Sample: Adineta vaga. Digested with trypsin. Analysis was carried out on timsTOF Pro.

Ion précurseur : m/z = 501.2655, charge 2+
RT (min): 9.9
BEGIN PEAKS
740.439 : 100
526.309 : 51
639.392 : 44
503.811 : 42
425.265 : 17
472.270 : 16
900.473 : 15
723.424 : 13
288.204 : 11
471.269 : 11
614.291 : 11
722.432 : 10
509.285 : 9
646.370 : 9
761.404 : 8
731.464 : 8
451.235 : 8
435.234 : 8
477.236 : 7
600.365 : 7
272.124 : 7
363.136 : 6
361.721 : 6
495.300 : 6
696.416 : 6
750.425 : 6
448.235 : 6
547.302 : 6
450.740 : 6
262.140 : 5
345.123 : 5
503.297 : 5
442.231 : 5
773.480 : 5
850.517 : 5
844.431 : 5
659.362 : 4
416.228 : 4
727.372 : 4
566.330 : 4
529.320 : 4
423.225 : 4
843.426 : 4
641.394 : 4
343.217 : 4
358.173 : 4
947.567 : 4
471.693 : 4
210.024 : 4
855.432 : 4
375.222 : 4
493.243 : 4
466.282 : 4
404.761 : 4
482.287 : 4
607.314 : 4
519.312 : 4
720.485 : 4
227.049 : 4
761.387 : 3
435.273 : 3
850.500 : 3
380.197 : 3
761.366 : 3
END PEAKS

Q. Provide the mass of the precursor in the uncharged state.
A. The m/z less the proton mass (1.00728), all multiplied by 2, is 1000.516 Da.

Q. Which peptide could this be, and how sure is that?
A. TC(cam)TITHLR, 0.99

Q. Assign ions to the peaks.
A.
m/z 288.204: y2
m/z 425.265: y3
m/z 526.309: y4
m/z 639.392: y5
m/z 740.439: y6
m/z 900.473: y7
m/z 450.740: y7++
m/z 363.136: b3
m/z 509.285: y4-NH3
m/z 722.432: y6-H2O
m/z 723.424: y6-NH3
m/z 361.721: y6-H2O++
m/z 442.231: y7-NH3++
m/z 345.123: b3-H2O

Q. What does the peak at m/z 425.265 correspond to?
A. The peak at m/z 425.265 is the ion y3, which here means the last 3 residues (HLR), charge 1+.

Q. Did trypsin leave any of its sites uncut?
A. No missed sites.

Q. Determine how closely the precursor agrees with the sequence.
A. Computed m/z 501.2635, giving +4.0 ppm error.